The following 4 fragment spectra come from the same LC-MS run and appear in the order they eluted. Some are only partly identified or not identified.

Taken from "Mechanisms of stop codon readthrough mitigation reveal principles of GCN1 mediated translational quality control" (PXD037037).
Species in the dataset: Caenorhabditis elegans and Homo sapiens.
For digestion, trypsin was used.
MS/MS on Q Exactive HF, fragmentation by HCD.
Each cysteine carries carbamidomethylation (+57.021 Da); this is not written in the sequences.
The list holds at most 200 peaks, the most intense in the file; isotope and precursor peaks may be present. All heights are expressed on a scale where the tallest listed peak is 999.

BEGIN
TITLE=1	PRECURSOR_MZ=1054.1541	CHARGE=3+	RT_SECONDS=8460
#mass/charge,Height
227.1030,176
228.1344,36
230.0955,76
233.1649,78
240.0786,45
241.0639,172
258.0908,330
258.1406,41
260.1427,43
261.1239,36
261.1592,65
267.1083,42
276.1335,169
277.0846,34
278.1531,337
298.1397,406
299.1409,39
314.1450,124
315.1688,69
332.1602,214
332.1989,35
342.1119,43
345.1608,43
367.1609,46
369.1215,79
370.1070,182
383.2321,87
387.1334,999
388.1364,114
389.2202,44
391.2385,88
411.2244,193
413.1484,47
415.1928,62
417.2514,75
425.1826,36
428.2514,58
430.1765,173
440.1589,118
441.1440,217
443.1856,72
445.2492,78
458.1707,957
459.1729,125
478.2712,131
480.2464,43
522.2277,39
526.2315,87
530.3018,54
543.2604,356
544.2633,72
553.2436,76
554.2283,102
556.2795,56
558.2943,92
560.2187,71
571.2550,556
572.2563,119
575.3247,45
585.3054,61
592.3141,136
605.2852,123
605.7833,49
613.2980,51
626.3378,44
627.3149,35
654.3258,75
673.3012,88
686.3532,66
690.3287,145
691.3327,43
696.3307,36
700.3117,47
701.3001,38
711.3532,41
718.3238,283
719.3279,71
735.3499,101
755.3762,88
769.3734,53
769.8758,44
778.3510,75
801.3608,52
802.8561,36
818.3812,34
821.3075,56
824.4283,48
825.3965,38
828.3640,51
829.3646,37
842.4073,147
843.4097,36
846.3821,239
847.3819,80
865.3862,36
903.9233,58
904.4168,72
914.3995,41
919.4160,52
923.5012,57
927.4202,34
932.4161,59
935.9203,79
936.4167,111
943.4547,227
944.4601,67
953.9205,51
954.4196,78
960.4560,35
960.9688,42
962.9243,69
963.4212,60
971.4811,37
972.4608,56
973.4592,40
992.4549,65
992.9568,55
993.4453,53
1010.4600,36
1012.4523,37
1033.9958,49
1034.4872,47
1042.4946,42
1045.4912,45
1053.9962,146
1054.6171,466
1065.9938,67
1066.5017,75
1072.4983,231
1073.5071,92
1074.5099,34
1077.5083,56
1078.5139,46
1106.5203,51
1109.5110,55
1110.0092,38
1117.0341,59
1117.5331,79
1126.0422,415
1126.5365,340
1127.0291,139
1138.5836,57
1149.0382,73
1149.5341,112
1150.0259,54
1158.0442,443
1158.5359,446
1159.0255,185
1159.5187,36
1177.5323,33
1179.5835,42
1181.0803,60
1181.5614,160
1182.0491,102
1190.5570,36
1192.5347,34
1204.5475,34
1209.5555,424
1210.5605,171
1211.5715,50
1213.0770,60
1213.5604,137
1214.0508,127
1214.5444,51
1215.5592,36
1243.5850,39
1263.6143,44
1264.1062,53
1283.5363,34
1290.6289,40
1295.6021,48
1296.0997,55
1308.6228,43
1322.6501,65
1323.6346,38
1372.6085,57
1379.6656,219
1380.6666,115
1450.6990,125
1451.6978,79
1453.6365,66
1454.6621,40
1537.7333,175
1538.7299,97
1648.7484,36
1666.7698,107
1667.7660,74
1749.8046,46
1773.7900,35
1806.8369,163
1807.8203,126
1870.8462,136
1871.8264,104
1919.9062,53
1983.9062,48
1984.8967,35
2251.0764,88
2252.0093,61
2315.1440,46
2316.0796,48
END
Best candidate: CPEALFQPSFLGM(ox)ESAGIHETSYNSIMK
P(correct): 99%
Mass error: +1.7 ppm; Cleavages seen: 23 of 27
Annotation: 387.1334 = b3 | 458.1707 = b4 | 571.2550 = b5 | 1158.5359 = y21²⁺+i | 1158.0442 = y21²⁺ | 1209.5555 = y10 | 1126.0422 = y21-CH4SO²⁺ | 298.1397 = internal PEA | 543.2604 = a5 | 1126.5365 = y21-CH4SO²⁺+i | 278.1531 = y2 | 258.0908 = b2 | 718.3238 = b6 | 846.3821 = b7 | 1072.4983 = y9 | 943.4547 = y8 | 1379.6656 = y12 | 332.1602 = internal PSF | 411.2244 = internal PEAL | 227.1030 = internal PE | 1537.7333 = y14 | 430.1765 = a4 | 1210.5605 = y10+i | 276.1335 = internal FQ | 1806.8369 = y17-CH4SO | 842.4073 = y7 | 690.3287 = y12²⁺ | 1127.0291 = y21-CH4SO²⁺+2i | 1213.5604 = y22-NH3²⁺ | 1870.8462 = y17 | 592.3141 = y5 | 478.2712 = y4 | 459.1729 = b4+i | 1450.6990 = y13 | 605.2852 = y10²⁺ | 572.2563 = b5+i | 440.1589 = b4-H2O | 1380.6666 = y12+i | 388.1364 = b3+i | 1149.5341 = y21-NH3²⁺ | 936.4167 = y17²⁺+i | 1666.7698 = y15 | 1538.7299 = y14+i | 1073.5071 = y9+i | 558.2943 = internal PEALF | 2251.0764 = y21-CH4SO | 755.3762 = y6 | 391.2385 = y3 | 847.3819 = b7+i | 935.9203 = y17²⁺ | 369.1215 = b3-H2O | 1451.6978 = y13+i | 233.1649 = internal LF-CO | 230.0955 = a2 | 553.2436 = b5-H2O | 1066.5017 = y19²⁺+i | 1667.7660 = y15+i | 1149.0382 = y21-H2O²⁺ | 544.2633 = a5+i | 904.4168 = y17-CH4SO²⁺+i | 719.3279 = b6+i | 315.1688 = internal NSI | 944.4601 = y8+i | 1065.9938 = y19²⁺ | 686.3532 = internal PEALFQ | 261.1592 = internal LF | 1322.6501 = y11 | 992.4549 = y18²⁺ | 903.9233 = y17-CH4SO²⁺ | 1109.5110 = b20²⁺ | 992.9568 = y18²⁺+i | 1296.0997 = y23²⁺+i | 1150.0259 = y21-NH3²⁺+i | 769.3734 = y14²⁺ | 1919.9062 = y18-CH4SO | 828.3640 = b7-H2O | 1211.5715 = y10+2i | 605.7833 = y10²⁺+i | 1033.9958 = y19-CH4SO²⁺ | 1295.6021 = y23²⁺ | 1983.9062 = y18 | 700.3117 = b6-H2O | 1749.8046 = y16-CH4SO | 240.0786 = b2-H2O | 389.2202 = internal LFQ | 769.8758 = y14²⁺+i | 260.1427 = y2-H2O | 267.1083 = internal HE | 1290.6289 = b11 | 299.1409 = internal PEA+i | 1110.0092 = b20²⁺+i | 1012.4523 = b9-H2O | 829.3646 = b7-H2O+i | 1648.7484 = y15-H2O | 843.4097 = y7+i | 261.1239 = y2-NH3 | 960.4560 = y18-CH4SO²⁺ | 1984.8967 = y18+i | 332.1989 = internal ALF | 1192.5347 = y10-NH3 | 277.0846 = internal M(ox)E | 1074.5099 = y9+2i | 1177.5323 = b10

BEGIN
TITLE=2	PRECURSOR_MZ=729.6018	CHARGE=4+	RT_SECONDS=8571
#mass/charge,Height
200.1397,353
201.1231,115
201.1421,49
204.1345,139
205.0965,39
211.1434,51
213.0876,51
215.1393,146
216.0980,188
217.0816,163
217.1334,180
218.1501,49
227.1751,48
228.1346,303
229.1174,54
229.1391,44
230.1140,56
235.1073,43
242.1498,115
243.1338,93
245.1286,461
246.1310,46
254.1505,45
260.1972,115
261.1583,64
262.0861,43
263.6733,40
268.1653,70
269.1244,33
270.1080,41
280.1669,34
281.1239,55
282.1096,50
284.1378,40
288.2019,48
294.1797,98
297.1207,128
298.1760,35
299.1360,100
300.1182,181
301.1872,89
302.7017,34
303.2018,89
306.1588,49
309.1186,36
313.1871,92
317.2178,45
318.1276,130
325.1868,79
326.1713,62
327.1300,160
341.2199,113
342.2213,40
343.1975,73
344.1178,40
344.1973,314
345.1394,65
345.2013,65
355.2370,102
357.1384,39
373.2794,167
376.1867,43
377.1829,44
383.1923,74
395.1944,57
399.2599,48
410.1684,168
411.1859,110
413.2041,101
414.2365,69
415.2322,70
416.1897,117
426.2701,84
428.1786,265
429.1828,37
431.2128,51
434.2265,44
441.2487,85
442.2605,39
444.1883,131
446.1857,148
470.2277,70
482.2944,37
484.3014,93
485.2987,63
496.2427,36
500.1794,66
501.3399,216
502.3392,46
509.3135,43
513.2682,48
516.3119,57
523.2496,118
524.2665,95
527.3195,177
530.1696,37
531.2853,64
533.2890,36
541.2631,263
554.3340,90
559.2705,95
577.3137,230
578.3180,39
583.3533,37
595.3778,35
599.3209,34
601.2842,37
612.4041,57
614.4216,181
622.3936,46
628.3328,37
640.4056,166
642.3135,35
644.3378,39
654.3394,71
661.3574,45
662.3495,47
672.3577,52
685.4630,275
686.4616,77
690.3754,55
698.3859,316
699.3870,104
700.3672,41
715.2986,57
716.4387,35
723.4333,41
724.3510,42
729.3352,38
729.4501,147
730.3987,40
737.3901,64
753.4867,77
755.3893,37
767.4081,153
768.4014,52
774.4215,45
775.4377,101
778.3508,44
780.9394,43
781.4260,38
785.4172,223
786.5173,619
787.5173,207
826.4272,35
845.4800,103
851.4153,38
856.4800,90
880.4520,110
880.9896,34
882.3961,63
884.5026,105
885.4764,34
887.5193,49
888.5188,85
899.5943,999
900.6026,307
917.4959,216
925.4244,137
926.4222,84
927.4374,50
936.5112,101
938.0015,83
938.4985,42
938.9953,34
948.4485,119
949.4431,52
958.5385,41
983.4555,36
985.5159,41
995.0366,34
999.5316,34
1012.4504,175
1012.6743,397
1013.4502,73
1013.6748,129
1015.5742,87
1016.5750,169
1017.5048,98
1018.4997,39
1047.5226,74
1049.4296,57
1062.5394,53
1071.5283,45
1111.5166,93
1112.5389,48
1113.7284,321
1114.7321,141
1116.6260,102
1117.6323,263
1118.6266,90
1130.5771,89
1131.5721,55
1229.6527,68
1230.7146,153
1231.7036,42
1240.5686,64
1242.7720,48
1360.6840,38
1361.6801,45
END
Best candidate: AVPFVPISGFNGDNM(ox)LEVSSNM(ox)PWFK
P(correct): 90%
Mass error: +3.8 ppm; Cleavages seen: 10 of 25; From protein: Elongation factor 1-alpha (eef-1A.1, P53013); Protein positions: 187-212; Species: Caenorhabditis elegans
Annotation: 577.3137 = y4 | 1012.4504 = y8 | 925.4244 = y7 | 411.1859 = y6-NH3²⁺ | 294.1797 = y2 | 1111.5166 = y9 | 1015.5742 = b10 | 926.4222 = y7+i | 1047.5226 = y9-CH4SO | 1013.4502 = y8+i | 415.2322 = b4 | 268.1653 = b3 | 1240.5686 = y10 | 724.3510 = y5 | 578.3180 = y4+i

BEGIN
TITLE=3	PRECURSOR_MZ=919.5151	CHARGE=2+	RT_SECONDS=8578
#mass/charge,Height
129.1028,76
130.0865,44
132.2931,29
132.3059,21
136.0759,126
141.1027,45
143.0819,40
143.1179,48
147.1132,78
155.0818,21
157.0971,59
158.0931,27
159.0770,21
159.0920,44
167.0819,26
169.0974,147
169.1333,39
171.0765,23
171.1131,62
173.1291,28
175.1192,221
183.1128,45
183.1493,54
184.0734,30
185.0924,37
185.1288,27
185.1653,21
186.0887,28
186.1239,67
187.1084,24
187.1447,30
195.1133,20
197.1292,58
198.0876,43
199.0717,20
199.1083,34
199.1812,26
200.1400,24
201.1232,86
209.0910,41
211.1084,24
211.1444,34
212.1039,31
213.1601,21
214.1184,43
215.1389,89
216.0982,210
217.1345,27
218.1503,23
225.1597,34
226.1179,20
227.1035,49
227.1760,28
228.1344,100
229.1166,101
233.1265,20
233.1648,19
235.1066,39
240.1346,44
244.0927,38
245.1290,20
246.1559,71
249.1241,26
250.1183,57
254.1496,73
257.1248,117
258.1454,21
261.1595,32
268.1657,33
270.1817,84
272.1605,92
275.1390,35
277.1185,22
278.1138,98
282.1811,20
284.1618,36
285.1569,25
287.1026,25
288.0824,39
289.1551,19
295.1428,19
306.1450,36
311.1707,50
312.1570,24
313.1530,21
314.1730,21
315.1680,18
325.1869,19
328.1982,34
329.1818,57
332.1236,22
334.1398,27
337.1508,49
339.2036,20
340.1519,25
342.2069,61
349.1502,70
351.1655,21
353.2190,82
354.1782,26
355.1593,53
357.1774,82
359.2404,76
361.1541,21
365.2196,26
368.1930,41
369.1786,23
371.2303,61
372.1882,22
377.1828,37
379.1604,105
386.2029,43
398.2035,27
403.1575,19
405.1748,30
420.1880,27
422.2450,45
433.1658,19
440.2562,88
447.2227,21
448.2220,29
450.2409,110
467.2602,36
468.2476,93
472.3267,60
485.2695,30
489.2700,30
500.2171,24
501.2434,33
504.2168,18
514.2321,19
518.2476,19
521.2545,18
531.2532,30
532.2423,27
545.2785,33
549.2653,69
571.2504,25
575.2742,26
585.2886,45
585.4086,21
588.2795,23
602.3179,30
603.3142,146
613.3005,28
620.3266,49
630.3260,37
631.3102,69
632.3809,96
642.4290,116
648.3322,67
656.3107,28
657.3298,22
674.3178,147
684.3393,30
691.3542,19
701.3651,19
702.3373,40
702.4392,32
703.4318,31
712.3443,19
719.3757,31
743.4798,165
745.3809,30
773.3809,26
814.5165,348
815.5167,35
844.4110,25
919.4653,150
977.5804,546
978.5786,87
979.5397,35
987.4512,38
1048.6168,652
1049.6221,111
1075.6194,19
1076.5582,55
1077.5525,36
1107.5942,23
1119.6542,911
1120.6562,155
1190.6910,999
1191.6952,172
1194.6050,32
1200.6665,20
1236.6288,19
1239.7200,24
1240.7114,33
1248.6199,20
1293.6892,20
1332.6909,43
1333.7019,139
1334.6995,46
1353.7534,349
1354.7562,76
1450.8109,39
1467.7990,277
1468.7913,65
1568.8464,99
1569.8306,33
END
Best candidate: VGLTNYAAAYATGLLLAR
P(correct): 99%
Mass error: +3.2 ppm; Cleavages seen: 16 of 17; From protein: Large ribosomal subunit protein uL18 (rpl-5, P49405); Protein positions: 90-107; Species: Caenorhabditis elegans
Annotation: 1190.6910 = y12 | 1119.6542 = y11 | 1048.6168 = y10 | 977.5804 = y9 | 1353.7534 = y13 | 814.5165 = y8 | 1467.7990 = y14 | 175.1192 = y1 | 216.0982 = internal TN | 1191.6952 = y12+i | 743.4798 = y7 | 1120.6562 = y11+i | 136.0759 = Imm-Y | 642.4290 = y6 | 1049.6221 = y10+i | 379.1604 = internal TNY | 1568.8464 = y15 | 278.1138 = internal NY | 468.2476 = b5-NH3 | 272.1605 = internal GLT | 215.1389 = internal LT | 978.5786 = y9+i | 270.1817 = b3 | 353.2190 = b4-H2O | 359.2404 = y3 | 1354.7562 = y13+i | 129.1028 = a2 | 254.1496 = internal GLT-H2O | 246.1559 = y2 | 349.1502 = internal NYA | 631.3102 = b6-NH3 | 648.3322 = b6 | 1468.7913 = y14+i | 171.1131 = internal GL | 371.2303 = b4 | 472.3267 = y4 | 157.0971 = b2 | 197.1292 = internal LT-H2O | 329.1818 = internal LTN | 250.1183 = internal NY-CO | 311.1707 = internal LTN-H2O | 143.1179 = internal GL-CO | 214.1184 = internal AAA | 198.0876 = internal TN-H2O | 386.2029 = internal GLTN | 143.0819 = internal AA | 235.1066 = internal YA | 377.1828 = internal YAAA | 630.3260 = b6-H2O | 467.2602 = b5-H2O | 306.1450 = internal YAA | 815.5167 = y8+i | 719.3757 = b7 | 485.2695 = b5 | 187.1447 = internal LT-CO | 227.1760 = internal LL | 420.1880 = internal NYAA | 158.0931 = y1-NH3 | 185.1288 = internal LA | 199.1812 = internal LL-CO | 773.3809 = b8-NH3 | 585.4086 = y5 | 159.0770 = internal TG | 361.1541 = internal TNY-H2O | 701.3651 = b7-H2O

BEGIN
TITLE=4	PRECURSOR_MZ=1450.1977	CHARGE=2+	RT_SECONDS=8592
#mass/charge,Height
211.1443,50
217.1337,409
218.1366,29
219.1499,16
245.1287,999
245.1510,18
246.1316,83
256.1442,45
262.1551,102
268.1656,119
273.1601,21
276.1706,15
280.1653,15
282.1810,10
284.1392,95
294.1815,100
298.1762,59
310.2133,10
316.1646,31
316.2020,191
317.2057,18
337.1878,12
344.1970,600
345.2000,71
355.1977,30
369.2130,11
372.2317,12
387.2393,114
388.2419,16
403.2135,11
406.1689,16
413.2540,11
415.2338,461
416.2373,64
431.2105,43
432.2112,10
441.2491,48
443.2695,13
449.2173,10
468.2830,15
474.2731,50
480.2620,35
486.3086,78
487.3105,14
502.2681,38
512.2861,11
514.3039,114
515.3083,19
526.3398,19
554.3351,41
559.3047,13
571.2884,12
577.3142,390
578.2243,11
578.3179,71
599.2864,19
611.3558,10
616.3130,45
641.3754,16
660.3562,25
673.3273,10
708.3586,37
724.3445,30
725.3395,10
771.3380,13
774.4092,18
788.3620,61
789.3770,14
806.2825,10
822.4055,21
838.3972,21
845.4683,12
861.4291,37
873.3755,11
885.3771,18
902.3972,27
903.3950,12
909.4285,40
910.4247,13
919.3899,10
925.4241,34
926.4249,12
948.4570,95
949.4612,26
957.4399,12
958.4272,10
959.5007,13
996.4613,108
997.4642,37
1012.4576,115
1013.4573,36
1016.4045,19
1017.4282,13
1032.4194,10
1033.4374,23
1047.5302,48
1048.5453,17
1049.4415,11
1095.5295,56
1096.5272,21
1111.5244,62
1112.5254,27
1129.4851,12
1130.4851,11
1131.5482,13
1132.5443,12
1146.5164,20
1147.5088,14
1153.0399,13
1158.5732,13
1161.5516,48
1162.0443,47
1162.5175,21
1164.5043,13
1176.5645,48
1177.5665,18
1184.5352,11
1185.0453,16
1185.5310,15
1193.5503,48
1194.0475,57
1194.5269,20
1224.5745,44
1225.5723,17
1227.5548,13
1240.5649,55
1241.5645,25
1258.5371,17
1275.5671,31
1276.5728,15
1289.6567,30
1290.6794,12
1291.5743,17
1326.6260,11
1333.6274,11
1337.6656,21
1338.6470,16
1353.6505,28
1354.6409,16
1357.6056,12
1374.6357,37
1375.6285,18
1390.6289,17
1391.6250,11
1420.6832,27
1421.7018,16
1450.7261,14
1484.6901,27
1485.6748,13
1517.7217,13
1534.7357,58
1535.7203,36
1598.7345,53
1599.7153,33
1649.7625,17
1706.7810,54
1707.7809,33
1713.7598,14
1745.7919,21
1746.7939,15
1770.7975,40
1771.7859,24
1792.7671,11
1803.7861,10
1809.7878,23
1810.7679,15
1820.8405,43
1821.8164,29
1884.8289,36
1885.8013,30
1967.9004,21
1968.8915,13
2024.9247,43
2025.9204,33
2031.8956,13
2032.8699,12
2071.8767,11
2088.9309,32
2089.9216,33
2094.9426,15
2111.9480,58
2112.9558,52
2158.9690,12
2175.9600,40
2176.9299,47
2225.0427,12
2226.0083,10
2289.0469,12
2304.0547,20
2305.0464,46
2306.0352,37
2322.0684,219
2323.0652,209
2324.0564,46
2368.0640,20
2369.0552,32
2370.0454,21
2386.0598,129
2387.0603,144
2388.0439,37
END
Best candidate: AVPFVPISGFNGDNMLEVSSNM(ox)PWFK
P(correct): 60%
Runners-up: AVPFVPISGFNGDNM(ox)LEVSSNMPWFK, 40%
From protein: Elongation factor 1-alpha (eef-1A.1, P53013); Protein positions: 187-212; Species: Caenorhabditis elegans
Annotation for the leading candidate: 344.1970 = internal VPF | 415.2338 = b4 | 577.3142 = y4 | 268.1656 = b3 | 1012.4576 = y8 | 514.3039 = b5 | 387.2393 = a4 | 294.1815 = y2 | 948.4570 = y8-CH4SO | 486.3086 = a5 | 345.2000 = internal VPF+i | 578.3179 = y4+i | 416.2373 = b4+i | 1111.5244 = y9 | 298.1762 = internal PIS | 1534.7357 = y13-CH4SO | 2111.9480 = y19-CH4SO | 1194.0475 = y21²⁺+i | 1240.5649 = y10 | 1706.7810 = y15-CH4SO | 1598.7345 = y13 | 2112.9558 = y19-CH4SO+i | 441.2491 = internal PFVP | 1193.5503 = y21²⁺ | 1047.5302 = y9-CH4SO | 1176.5645 = y10-CH4SO | 1161.5516 = y21-CH4SO²⁺ | 1162.0443 = y21-CH4SO²⁺+i | 2305.0464 = b22-H2O | 616.3130 = internal PISGFN | 431.2105 = internal PWF | 2024.9247 = y18-CH4SO | 1820.8405 = y16-CH4SO | 554.3351 = internal PFVPI | 1770.7975 = y15 | 2175.9600 = y19 | 502.2681 = internal PISGF | 2306.0352 = b22-H2O+i | 861.4291 = y7-CH4SO | 1884.8289 = y16 | 1013.4573 = y8+i | 480.2620 = y3 | 925.4241 = y7 | 2025.9204 = y18-CH4SO+i | 2089.9216 = y18+i | 1707.7809 = y15-CH4SO+i | 2088.9309 = y18 | 2369.0552 = y21-NH3 | 355.1977 = internal PISG | 1289.6567 = y11-CH4SO | 724.3445 = y5 | 1353.6505 = y11 | 1112.5254 = y9+i | 1484.6901 = y12 | 949.4612 = y8-CH4SO+i | 1241.5645 = y10+i | 1771.7859 = y15+i | 838.3972 = y6 | 2370.0454 = y21-NH3+i | 1967.9004 = y17-CH4SO | 2368.0640 = y21-H2O | 515.3083 = b5+i | 1177.5665 = y10-CH4SO+i | 1649.7625 = y14-CH4SO | 388.2419 = a4+i | 1185.0453 = y21-H2O²⁺+i | 280.1653 = internal PIS-H2O | 276.1706 = y2-H2O | 487.3105 = a5+i | 1713.7598 = y14 | 559.3047 = y4-H2O | 1968.8915 = y17-CH4SO+i | 2031.8956 = y17 | 926.4249 = y7+i | 2225.0427 = y20-CH4SO | 2289.0469 = y20 | 2071.8767 = y18-NH3 | 1184.5352 = y21-H2O²⁺ | 611.3558 = b6 | 310.2133 = internal VPI | 432.2112 = internal PWF+i